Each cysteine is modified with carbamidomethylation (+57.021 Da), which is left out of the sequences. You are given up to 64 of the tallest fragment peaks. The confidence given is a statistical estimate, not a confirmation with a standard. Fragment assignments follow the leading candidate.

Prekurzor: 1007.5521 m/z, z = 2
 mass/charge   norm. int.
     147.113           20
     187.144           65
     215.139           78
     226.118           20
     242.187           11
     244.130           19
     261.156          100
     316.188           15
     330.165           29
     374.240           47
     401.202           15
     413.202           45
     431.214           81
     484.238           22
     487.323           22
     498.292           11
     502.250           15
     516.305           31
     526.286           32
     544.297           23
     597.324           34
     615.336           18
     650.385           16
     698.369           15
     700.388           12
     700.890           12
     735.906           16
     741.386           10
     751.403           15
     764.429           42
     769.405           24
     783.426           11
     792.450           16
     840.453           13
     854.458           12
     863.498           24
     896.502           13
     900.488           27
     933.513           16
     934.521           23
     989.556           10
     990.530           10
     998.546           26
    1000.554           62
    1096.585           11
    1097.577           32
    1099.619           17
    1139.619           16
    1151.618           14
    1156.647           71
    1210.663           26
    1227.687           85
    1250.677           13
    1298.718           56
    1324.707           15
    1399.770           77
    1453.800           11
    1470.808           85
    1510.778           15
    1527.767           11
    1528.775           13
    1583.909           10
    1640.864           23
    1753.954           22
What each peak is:
147.113,y1
187.144,a2
215.139,b2
244.130,y2-NH3
261.156,y2
316.188,b3
330.165,int. LTD
374.240,y3
401.202,int. TDIA
413.202,b4-H2O
431.214,b4
487.323,y4
516.305,a5
526.286,b5-H2O
544.297,b5
597.324,b6-H2O
615.336,b6
650.385,y5
698.369,b7-H2O
700.388,y13++
700.890,y13++ isotope
735.906,y14++
764.429,y6
769.405,b8-H2O
792.450,y15++
840.453,b9-H2O
863.498,y7
900.488,y17++
998.546,p-H2O++
1000.554,y8
1099.619,y9
1139.619,y10-NH3
1151.618,b12
1156.647,y10
1210.663,y11-NH3
1227.687,y11
1250.677,b13
1298.718,y12
1399.770,y13
1470.808,y14
1527.767,b15
1528.775,b15 isotope
1583.909,y15
1640.864,b16
1753.954,b17
Candidates, best first: {"TLTDIATAAGVHVNYLINK": "99%"}
Mods: none
Theoretical neutral mass: 2013.0895 Da
Error: +0.1 ppm
Share of listed intensity explained: 84%
Cleavages seen: 17 of 18
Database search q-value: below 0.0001
Organism: Nematostella vectensis
Observed mass: 2013.090 Da
Residues the ladder does not order: T1-L2

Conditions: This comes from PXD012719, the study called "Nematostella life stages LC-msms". Species sampled: Nematostella vectensis. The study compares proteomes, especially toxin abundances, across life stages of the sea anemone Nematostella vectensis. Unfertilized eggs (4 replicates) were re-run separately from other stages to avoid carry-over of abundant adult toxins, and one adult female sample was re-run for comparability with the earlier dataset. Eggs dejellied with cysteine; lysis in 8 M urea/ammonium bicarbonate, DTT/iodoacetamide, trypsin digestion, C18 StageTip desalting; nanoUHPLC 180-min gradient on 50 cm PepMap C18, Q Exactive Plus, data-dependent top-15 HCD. Protein digestion was performed with trypsin. Fragmentation mode: HCD.